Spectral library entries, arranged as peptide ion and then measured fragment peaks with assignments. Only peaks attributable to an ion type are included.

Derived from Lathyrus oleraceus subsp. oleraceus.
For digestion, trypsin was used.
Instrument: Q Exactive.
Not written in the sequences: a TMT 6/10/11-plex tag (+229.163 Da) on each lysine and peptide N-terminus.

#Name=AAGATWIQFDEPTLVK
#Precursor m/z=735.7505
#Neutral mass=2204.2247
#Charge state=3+
No.|Ion m/z|abundance|label
1|120.0810|196|imm F
2|159.0917|413|imm W
3|171.1127|80|internal-PT-CO
4|181.0972|136|internal-PT-H2O
5|199.1077|83|internal-PT
6|230.1702|436|whole tag
7|245.0767|83|internal-DE
8|263.1025|70|internal-FD
9|301.2070|130|b1
10|372.2440|116|b2
11|376.2755|646|y1
12|429.2661|183|b3
13|472.3083|115|a4
14|475.3442|484|y2
15|500.3033|415|b4
16|573.3557|156|a5
17|583.3398|304|b5-H2O
18|588.4282|257|y3
19|601.3505|999|b5
20|689.4756|196|y4
21|759.4352|317|a6
22|769.4196|243|b6-H2O
23|786.5282|439|y5
24|787.4303|599|b6
25|897.5577|59|y6-H2O
26|900.5133|168|b7
27|1028.5731|95|b8
$$$$
Probability: 0.99